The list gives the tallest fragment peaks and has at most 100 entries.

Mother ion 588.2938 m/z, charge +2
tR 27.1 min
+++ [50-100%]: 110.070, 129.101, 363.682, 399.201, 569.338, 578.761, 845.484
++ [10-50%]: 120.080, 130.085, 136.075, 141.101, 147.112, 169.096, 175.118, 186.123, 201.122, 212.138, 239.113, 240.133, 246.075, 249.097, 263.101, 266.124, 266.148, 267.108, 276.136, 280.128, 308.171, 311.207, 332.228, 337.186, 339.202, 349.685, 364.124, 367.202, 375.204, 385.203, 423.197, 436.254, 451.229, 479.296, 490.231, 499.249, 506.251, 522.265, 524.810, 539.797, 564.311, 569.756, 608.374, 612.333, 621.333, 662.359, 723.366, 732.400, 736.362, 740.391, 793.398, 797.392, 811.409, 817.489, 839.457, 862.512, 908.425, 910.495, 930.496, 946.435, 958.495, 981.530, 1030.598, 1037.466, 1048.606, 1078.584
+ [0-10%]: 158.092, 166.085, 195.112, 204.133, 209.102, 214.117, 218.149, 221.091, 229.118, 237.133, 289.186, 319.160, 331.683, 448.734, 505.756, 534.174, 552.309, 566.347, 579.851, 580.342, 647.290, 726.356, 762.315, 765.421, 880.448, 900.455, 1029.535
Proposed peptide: M[+15.9949]KVDVHAVNF (prob. 0.99)
Chemical formula: C52H82N14O15S | Precursor error: -6.3 ppm | Protein's organism: Flavobacterium johnsoniae | Order not shown by the fragments: M1-K2, V5-H6
Peaks accounted for:
Imm-H	110.07
b6²⁺	363.68
b7²⁺	399.20
Imm-F	120.08
y2-NH3	263.10
y2	280.13
b2-CH4SO	212.14
b2	276.14
b7	797.39
b4	490.23
b3-CH4SO	311.21
b3	375.20
b6-CH4SO	662.36
b9²⁺	505.76
y1	166.09
b8²⁺	448.73
y8	900.46
b6	726.36

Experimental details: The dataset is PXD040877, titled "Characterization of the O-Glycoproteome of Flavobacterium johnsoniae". Origin (species): Flavobacterium johnsoniae UW101. The sample: strain: UW101; material: soluble fraction; extract: SDS-PAGE gel bands, trypsin digest. Enzyme used for proteolysis: trypsin. Instrument | Orbitrap Fusion Lumos.